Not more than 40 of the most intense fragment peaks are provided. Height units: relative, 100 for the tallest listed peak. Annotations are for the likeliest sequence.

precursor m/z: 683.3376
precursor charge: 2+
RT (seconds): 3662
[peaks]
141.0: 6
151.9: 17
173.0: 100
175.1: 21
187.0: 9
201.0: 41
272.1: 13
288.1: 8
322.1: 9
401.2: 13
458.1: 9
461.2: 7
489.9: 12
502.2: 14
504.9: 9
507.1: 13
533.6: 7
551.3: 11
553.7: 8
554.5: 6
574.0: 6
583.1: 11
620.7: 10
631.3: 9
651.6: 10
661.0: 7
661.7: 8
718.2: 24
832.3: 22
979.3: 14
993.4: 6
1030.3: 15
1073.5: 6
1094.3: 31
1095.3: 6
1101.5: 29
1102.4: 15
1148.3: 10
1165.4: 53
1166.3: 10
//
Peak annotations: 175.1 -> y1 +R, 288.1 -> y2 +L, 401.2 -> y3 +I, 502.2 -> y4 +T, 631.3 -> y5 +E, 718.2 -> y6 +S, 832.3 -> y7 +N, 979.3 -> y8 +M(ox), 1094.3 -> y9 +D, 1165.4 -> y10 +A, 583.1 -> y10++, 201.0 -> b2 +TV, 272.1 -> b3 +A, 1148.3 -> y10-NH3, 173.0 -> a2, 1095.3 -> y9 iso1, 1166.3 -> y10 iso1
Best candidate: TVADM(ox)NSETILR
How sure: 0.99
Modified residues: oxidation on M5
Molecular formula: C55H96N16O22S
Matched intensity: 63%
Backbone bonds with an ion: 10 of 11
Protein match: 4-hydroxy-tetrahydrodipicolinate synthase (dapA, Q0KCC6)
Species: Cupriavidus necator
Precursor neutral mass: 1364.661 Da
Order not shown by the fragments: T1-V2

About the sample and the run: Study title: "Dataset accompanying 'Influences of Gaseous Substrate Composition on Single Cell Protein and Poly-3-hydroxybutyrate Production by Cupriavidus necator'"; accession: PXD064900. Sample source (organism): Cupriavidus necator H16. Peptides were produced with trypsin as the protease. For these measurements the instrument was Orbitrap Fusion Lumos. Fragment tolerance: 0.5 m/z.